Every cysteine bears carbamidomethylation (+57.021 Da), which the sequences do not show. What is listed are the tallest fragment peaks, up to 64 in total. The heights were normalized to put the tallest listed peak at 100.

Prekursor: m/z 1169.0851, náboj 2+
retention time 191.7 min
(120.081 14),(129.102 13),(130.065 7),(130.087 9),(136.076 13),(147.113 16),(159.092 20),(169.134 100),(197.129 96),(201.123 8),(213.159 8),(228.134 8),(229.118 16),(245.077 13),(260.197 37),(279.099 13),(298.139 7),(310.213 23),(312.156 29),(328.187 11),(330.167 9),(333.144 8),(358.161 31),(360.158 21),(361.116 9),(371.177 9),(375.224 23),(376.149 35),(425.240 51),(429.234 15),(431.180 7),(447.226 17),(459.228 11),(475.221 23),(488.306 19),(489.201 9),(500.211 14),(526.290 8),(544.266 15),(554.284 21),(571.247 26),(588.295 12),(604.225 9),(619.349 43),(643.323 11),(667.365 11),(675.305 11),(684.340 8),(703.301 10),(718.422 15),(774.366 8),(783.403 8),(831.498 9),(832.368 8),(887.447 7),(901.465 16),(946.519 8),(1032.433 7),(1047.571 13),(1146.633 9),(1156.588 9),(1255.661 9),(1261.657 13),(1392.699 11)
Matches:
  YDPVIDELMDVTDLVMLDLK (0.99)
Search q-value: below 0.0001
Source protein: Pyruvate formate-lyase-activating enzyme (pflA, B4EV97)
Organism: Proteus mirabilis
Residues whose order the peaks leave open: Y1-D2, D6-E7
Fragment annotation: y(1) = 147.113, y(2) = 260.197, y(3) = 375.224, y(4) = 488.306, y(5) = 619.349, y(6) = 718.422, y(7) = 831.498, y(8) = 946.519, y(9) = 1047.571, y(10) = 1146.633, y(11) = 1261.657, y(12) = 1392.699, b(2) = 279.099, b(3) = 376.149, b(4) = 475.221, b(5) = 588.295, b(7) = 832.368, y(1)-H2O = 129.102, y(1)-NH3 = 130.087, a(4) = 447.226, internal-PVI = 310.213, internal-DPV = 312.156, internal-VID = 328.187, internal-TDL = 330.167, internal-IDE = 358.161, internal-LMD = 360.158, internal-DPVI = 425.240, internal-VTDL = 429.234, internal-LMDV = 459.228, internal-DELM = 489.201, internal-PVIDE = 554.284, internal-PVIDEL = 667.365, imm(Y) = 136.076

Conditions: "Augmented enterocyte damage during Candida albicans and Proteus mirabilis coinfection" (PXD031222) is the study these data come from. The study's record names Candida albicans and Proteus mirabilis HI4320. Sample details: strain: HI4320; medium: KBM cell culture medium; treatment: none (unconditioned medium); time: 5 h. The peptides come from proteins digested with trypsin. The mass spectrometer was Q Exactive HF.